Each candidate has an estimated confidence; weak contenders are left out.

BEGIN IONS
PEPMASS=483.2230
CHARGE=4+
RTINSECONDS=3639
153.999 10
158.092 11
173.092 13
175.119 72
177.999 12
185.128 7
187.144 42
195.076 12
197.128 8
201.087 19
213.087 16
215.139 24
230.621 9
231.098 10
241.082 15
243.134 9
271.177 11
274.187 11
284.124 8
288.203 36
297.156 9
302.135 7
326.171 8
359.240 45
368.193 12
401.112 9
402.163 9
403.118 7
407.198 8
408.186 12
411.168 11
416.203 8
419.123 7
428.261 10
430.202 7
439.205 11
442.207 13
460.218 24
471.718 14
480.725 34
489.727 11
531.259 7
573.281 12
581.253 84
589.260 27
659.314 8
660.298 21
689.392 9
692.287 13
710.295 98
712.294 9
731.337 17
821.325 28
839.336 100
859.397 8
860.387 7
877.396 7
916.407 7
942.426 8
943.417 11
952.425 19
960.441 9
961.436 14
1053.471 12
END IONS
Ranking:
#1 QGKYEAAETLEEC[+119.0041]ALR: 90%
Calculated mass: 1928.8608 Da; Precursor error: +1.1 ppm; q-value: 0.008
Peak annotations: a2 = 158.092; int(EA-CO) = 173.092; y1 = 175.119; int(AL) = 185.128; int(TL-CO) = 187.144; int(TL-H2O) = 197.128; int(EA) = 201.087; int(ET-H2O) = 213.087; int(TL) = 215.139; int(ET) = 231.098; int(LE) = 243.134; y2-NH3 = 271.177; int(AET-H2O) = 284.124; y2 = 288.203; b3-NH3 = 297.156; int(AET) = 302.135; y3 = 359.240; y6-H2O(2+) = 411.168; b8-H2O(2+) = 430.202; b8(2+) = 439.205; b4-NH3 = 460.218; b9-H2O(2+) = 480.725; b9(2+) = 489.727; y4 = 581.253; b5-NH3 = 589.260; b6-H2O = 659.314; b6-NH3 = 660.298; y5-H2O = 692.287; y5 = 710.295; b7-NH3 = 731.337; y6-H2O = 821.325; y6 = 839.336; b8-H2O = 859.397; b8 = 877.396; y7 = 952.425; b9-H2O = 960.441; y8 = 1053.471

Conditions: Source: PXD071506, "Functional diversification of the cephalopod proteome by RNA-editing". Species listed for the study: Homo sapiens and Doryteuthis pealeii. Multi-protease digestion for abundance proteomics, phosphopeptide enrichment, and solvent-shift protein stability assays; LC-MS/MS on an Orbitrap Exploris 480. Peptides were produced with trypsin as the protease. Acquisition: HCD on Orbitrap Exploris 480.